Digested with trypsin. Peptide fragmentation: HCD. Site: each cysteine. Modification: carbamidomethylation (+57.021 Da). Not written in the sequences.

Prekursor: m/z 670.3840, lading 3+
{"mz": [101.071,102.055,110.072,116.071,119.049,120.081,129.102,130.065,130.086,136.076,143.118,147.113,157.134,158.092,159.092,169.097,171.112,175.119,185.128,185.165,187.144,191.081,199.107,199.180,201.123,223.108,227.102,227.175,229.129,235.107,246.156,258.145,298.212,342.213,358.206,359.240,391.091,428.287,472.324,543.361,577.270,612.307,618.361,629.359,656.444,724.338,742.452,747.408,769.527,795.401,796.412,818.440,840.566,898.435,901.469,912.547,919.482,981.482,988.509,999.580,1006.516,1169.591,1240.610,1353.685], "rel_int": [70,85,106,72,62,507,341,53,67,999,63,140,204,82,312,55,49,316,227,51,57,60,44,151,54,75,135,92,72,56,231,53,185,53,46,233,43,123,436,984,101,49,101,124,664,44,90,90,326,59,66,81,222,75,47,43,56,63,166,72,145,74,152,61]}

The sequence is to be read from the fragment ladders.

The precursor has m/z 670.3840 and charge 3+, which gives a neutral mass of 2008.130 Da.

y series read C-terminus first; origin at water plus a proton (19.018):
y1 175.119: +156.101 = R
y2 246.156: +71.037 = A
y3 359.240: +113.084 = L/I
y4 472.324: +113.084 = L/I
y5 543.361: +71.037 = A
y6 656.444: +113.083 = L/I
y7 769.527: +113.083 = L/I
y8 840.566: +71.039 = A
MH+ minus the last y ion: 1168.57 = residues left unassigned

b series, reading in from the N-terminus, initial value a proton (1.007):
b(n) 618.361: +617.354 = residues left unassigned
b(n) 747.408: +129.047 = E
b(n) 818.440: +71.032 = A
b(n) 919.482: +101.042 = T
b(n) 1006.516: +87.034 = S
b(n) 1169.591: +163.075 = Y
b(n) 1240.610: +71.019 = A

Together the steps give <gap 617.354>EATSYALLALLAR, with each open stretch written as its mass. Mass does not tell L from I, so L stands for either.

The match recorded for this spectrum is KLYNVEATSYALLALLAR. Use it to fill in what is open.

617.354 = KLYNV (calculated 617.354)
The whole peptide comes to 2008.136 Da, against 2008.130 measured.

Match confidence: firm, 99%
Annotated peaks: imm(Y) at 136.076; y5 at 543.361; y6 at 656.444; y4 at 472.324; y7 at 769.527; y1 at 175.119; y3 at 359.240; y2 at 246.156; int AL at 185.128; y8 at 840.566; int AL-CO at 157.134; int ALL at 298.212; b9-H2O at 988.509; b11 at 1240.610; int LL-CO at 199.180; b9 at 1006.516; b5 at 618.361; int LL at 227.175; b6 at 747.408; imm(E) at 102.055; y1-NH3 at 158.092; b7 at 818.440; b10 at 1169.591; y2-NH3 at 229.129; b8 at 919.482; int YA at 235.107; y3-NH3 at 342.213; b8-H2O at 901.469